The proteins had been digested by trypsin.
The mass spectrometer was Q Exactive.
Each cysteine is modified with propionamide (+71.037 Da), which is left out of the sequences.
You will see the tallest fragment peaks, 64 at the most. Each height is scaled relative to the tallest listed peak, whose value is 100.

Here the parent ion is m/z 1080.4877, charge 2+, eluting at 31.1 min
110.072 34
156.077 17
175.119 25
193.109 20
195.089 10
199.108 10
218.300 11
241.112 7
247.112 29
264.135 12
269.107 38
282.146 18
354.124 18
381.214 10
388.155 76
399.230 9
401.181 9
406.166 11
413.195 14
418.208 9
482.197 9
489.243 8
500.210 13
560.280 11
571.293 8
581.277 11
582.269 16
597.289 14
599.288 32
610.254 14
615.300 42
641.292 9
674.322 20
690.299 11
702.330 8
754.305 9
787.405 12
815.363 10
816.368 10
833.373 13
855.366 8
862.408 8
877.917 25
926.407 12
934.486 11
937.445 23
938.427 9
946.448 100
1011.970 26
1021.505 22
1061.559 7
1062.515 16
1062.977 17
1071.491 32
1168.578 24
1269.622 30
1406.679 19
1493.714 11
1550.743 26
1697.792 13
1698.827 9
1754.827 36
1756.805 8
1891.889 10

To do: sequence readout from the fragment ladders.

The neutral mass calculated from the precursor m/z 1080.4877 and charge 2+ is 2158.961 Da.

y ladder, read from the C-terminal end, beginning with water plus a proton (19.018):
y1 175.119: +156.101 = R
y3 418.208: +243.089 = perhaps D + Q, or E + N, or G + W (order unknown)
y4 489.243: +71.035 = A
y5 560.280: +71.037 = A
y6 674.322: +114.042 = N
y7 787.405: +113.083 = L/I
y8 934.486: +147.081 = F
y9 1021.505: +87.019 = S
y10 1168.578: +147.073 = F
y11 1269.622: +101.044 = T
y12 1406.679: +137.057 = H
y13 1493.714: +87.035 = S
y14 1550.743: +57.029 = G
y15 1697.792: +147.049 = F
y16 1754.827: +57.035 = G
y17 1891.889: +137.062 = H
Remainder from the last y ion to MH+: 268.08 = residues left unassigned

b series (read from the N-terminus; start 1.007, a proton):
b2 269.107: +268.100 = perhaps H + M (order unknown)
b3 406.166: +137.059 = H
b5 610.254: +204.088 = perhaps F + G (order unknown)
b7 754.305: +144.051 = perhaps G + S (order unknown)

These singly charged ions give only part of the sequence: [gap 268.100]HGFGSHTFSFLNAA[gap 243.089]R. L is written for L/I.

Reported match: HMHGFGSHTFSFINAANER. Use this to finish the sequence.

Gap 268.100 -> HM (268.099)
Gap 243.089 -> NE (243.086)
The peptide's calculated mass is 2158.976 Da.

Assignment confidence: strong
Assigned peaks:
175.119 → y1
418.208 → y3
489.243 → y4
560.280 → y5
674.322 → y6
787.405 → y7
934.486 → y8
1021.505 → y9
1168.578 → y10
1269.622 → y11
1406.679 → y12
1493.714 → y13
1550.743 → y14
1697.792 → y15
1754.827 → y16
877.917 → y16(2+)
1891.889 → y17
946.448 → y17(2+)
1011.970 → y18(2+)
269.107 → b2
406.166 → b3
610.254 → b5
754.305 → b7
401.181 → y3-17
937.445 → y17-18(2+)
388.155 → b3-18
241.112 → a2
1071.491 → precursor-18(2+)
195.089 → internal-HG
110.072 → H immonium